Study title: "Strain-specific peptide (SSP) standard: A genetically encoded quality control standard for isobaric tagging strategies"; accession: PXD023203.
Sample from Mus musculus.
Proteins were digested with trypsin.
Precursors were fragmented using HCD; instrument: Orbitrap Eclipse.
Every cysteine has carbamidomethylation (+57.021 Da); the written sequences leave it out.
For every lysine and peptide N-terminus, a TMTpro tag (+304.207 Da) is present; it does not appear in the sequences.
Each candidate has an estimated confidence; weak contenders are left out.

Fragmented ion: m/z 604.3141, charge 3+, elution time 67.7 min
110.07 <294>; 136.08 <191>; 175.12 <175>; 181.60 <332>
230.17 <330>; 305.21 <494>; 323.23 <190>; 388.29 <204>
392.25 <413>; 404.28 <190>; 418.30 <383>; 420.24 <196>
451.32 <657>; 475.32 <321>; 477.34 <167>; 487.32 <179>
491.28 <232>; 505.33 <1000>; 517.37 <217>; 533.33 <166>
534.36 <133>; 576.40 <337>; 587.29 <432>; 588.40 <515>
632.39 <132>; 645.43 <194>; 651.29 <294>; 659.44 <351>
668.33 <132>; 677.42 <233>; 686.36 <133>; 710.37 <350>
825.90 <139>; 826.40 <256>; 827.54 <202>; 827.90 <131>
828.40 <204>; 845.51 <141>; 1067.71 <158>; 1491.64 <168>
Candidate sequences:
  GILAADESVGTM[+15.9949]GNR (fairly high, 85%)
Modifications: oxidation on M12 | Formula: C68[13C]7H128N20[15N]2O27S | Monoisotopic mass: 1809.9216 Da | Precursor mass error: -0.6 ppm | Explained intensity: 26% | Bond coverage: 6 of 14 | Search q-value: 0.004 | Protein match: Fructose-bisphosphate aldolase B (Aldob, Q91Y97) | Location: 29-43 | Organism: Mus musculus | Neutral mass: 1809.920 Da
Assignments: 175.12 y1, 305.21 tag ion, 475.32 b2, 587.29 y6-64, 588.40 b3, 651.29 y6, 659.44 b4, 686.36 y7-64, 845.51 b6